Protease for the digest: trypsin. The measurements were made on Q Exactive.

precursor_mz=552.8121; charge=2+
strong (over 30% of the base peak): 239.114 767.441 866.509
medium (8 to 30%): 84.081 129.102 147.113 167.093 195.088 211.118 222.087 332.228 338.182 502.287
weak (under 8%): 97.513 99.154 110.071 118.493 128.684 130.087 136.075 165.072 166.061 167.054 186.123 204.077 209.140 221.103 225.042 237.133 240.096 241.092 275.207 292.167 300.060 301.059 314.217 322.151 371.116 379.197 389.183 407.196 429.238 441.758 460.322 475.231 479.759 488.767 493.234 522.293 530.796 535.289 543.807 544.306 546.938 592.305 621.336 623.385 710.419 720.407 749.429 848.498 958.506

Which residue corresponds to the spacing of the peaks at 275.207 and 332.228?
gap=57.021; residue=glycine (G); residue mass=57.021

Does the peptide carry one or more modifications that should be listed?
None to report.

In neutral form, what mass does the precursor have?
1103.610 Da, from (m/z − 1.00728) × 2.

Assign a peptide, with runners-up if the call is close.
THVGSYKGKK
Reliability: 0.99

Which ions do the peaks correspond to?
K-NH3 immonium 84.081; H immonium 110.071; y1-H2O 129.102; y1-NH3 130.087; Y immonium 136.075; y1 147.113; internal-KG 186.123; internal-HV-CO 209.140; a2 211.118; b2-H2O 221.103; internal-HV 237.133; b2 239.114; y2 275.207; internal-YK 292.167; y3-H2O 314.217; y3 332.228; b3 338.182; internal-SYK 379.197; b8-NH3++ 407.196; y4 460.322; b9++ 479.759; y9++ 502.287; parent-H2O++ 543.807; parent-H2O++ iso1 544.306; y5 623.385; y6 710.419; y7-H2O 749.429; y7 767.441; y8-H2O 848.498; y8 866.509; b9 958.506

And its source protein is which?
G-rich sequence factor 1 (GRSF1, Q12849, Homo sapiens), residues 331 to 340.

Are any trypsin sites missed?
The missed-cleavage count is 2, with no cut after K7 and K9.

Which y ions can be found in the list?
y1, y2, y3, y4, y5, y6, y7, y8 and y9.